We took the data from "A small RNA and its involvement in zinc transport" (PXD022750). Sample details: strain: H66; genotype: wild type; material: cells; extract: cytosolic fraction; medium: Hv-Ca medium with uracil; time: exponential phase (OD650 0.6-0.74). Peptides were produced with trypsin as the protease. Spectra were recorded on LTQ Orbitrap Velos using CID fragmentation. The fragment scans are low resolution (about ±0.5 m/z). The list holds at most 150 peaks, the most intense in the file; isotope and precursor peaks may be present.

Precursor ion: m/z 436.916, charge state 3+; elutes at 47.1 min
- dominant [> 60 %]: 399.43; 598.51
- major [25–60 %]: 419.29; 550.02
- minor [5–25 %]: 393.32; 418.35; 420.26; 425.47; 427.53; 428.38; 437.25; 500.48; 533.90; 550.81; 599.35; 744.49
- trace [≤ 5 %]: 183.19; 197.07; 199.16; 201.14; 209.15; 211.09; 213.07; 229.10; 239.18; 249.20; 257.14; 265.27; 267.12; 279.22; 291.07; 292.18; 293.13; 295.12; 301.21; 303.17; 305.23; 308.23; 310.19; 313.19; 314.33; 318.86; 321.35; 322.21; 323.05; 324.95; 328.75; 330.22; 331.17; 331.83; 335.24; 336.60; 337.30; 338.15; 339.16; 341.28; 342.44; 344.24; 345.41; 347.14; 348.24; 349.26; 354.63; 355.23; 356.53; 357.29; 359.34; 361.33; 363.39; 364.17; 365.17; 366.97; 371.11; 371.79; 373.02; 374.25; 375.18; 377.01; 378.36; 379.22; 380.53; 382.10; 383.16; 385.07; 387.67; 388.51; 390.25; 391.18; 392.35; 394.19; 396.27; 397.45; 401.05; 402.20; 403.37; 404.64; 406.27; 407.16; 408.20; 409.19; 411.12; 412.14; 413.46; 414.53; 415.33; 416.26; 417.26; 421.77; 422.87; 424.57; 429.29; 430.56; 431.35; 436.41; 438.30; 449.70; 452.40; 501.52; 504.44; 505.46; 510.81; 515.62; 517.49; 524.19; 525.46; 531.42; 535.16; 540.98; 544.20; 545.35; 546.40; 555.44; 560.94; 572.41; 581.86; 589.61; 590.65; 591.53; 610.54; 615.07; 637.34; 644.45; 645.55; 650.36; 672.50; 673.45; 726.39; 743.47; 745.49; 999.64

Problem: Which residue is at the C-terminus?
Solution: Residue: lysine (K).

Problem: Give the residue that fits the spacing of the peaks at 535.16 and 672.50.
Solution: Delta = 137.34; match: histidine (H) (residue mass 137.06).

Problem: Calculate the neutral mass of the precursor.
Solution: It comes to 1307.726 Da, via (m/z − 1.00728) × 3.

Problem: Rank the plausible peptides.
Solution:
#1 LPVTLIHEMQK (0.99)

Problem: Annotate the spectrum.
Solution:
- 183.19: a2
- 211.09: b2
- 336.60: y5(2+)
- 387.67: b7(2+)
- 399.43: y10(3+)
- 500.48: y8(2+)
- 535.16: y4
- 550.02: y9(2+)
- 598.51: y10(2+)
- 672.50: y5